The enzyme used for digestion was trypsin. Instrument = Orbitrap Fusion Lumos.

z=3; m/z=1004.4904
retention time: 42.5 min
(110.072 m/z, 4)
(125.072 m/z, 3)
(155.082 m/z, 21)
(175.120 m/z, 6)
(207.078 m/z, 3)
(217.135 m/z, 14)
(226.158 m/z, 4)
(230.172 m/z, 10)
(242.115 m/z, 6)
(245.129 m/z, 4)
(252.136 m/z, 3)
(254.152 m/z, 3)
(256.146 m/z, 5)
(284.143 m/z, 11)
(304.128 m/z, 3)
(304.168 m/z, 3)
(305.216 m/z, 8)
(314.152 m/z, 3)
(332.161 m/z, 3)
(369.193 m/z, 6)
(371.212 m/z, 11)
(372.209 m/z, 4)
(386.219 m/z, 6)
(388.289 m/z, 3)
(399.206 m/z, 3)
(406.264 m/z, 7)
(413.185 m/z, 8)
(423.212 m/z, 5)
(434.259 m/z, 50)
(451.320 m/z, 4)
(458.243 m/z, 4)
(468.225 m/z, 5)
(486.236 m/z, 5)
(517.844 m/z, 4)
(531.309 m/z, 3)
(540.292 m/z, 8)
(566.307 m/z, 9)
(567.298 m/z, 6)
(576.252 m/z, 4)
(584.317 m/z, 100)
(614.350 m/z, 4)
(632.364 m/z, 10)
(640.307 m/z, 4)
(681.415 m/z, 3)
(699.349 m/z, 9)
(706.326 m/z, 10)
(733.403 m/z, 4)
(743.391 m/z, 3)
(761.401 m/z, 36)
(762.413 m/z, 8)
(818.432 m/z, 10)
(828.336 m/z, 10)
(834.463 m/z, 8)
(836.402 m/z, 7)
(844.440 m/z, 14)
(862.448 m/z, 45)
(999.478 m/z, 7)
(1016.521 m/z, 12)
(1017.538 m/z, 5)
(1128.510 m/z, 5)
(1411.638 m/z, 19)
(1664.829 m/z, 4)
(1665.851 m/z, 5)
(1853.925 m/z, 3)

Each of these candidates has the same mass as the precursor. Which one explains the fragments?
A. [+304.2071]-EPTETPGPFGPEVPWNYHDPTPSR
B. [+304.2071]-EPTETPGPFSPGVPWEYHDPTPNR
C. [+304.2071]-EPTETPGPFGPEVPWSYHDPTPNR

Best fit: B

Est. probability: 99%
Assigned peaks: 175.120 [y1], 386.219 [y3], 584.317 [y5], 699.349 [y6], 836.402 [y7], 999.478 [y8], 1128.510 [y9], 1411.638 [y11], 706.326 [y11²⁺], 434.259 [b1], 531.309 [b2], 632.364 [b3], 761.401 [b4], 862.448 [b5], 1016.521 [b7], 369.193 [y3-NH3], 566.307 [y5-H2O], 567.298 [y5-NH3], 284.143 [y5-NH3²⁺], 614.350 [b3-H2O], 743.391 [b4-H2O], 844.440 [b5-H2O], 406.264 [a1], 733.403 [a4], 155.082 [PG internal], 217.135 [PF-CO internal], 242.115 [SPG internal], 245.129 [PF internal], 252.136 [PGP internal], 254.152 [PGV internal], 314.152 [PFS-H2O internal], 332.161 [PFS internal], 399.206 [PGPF internal], 413.185 [PWE internal], 486.236 [PGPFS internal], 576.252 [PWEY internal], 828.336 [PWEYHD internal], 110.072 [imm. H], 305.216 [intact tag]